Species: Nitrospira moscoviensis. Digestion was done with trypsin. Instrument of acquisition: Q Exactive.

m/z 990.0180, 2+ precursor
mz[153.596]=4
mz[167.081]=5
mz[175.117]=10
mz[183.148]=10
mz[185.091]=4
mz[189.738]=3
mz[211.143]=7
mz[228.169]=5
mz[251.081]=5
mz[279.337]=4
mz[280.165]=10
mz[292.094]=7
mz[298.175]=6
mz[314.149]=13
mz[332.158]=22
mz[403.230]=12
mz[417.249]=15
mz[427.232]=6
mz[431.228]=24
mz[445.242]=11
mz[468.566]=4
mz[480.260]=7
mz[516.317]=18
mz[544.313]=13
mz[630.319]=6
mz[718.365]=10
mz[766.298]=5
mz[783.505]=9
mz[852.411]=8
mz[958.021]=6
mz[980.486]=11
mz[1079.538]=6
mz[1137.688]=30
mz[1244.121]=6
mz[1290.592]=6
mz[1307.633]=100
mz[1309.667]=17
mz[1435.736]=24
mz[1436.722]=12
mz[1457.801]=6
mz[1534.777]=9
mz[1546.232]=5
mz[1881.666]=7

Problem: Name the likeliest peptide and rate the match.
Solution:
#1 LPSFVKPMVQGSVEAYAR (99%)

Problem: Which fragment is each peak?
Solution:
1307.633 y_12+
431.228 int. PSFV
1435.736 y_13+
332.158 int. PSF
516.317 a_5+
417.249 a_4+
544.313 b_5+
314.149 int. PSF-H2O
445.242 b_4+
980.486 y_9+
280.165 b_3-H2O+
183.148 a_2+
718.365 y_13++
175.117 y_1+
1534.777 y_14+
852.411 y_8+
211.143 b_2+
480.260 y_4+
427.232 b_4-H2O+
1290.592 y_12-NH3+
1079.538 y_10+
298.175 b_3+
167.081 int. PS-H2O
228.169 int. VK
185.091 int. PS

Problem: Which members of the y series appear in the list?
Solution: y1, y4, y8, y9, y10, y12, y13 and y14.

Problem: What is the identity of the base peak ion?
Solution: m/z 1307.633 corresponds to y_12+, i.e. the last 12 residues (PMVQGSVEAYAR), charge 1+.

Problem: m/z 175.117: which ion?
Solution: The m/z 175.117 peak is y_1+, meaning the last residue (R), charge 1+.

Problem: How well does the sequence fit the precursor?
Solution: Calculated m/z 990.0246 implies an error of -6.7 ppm.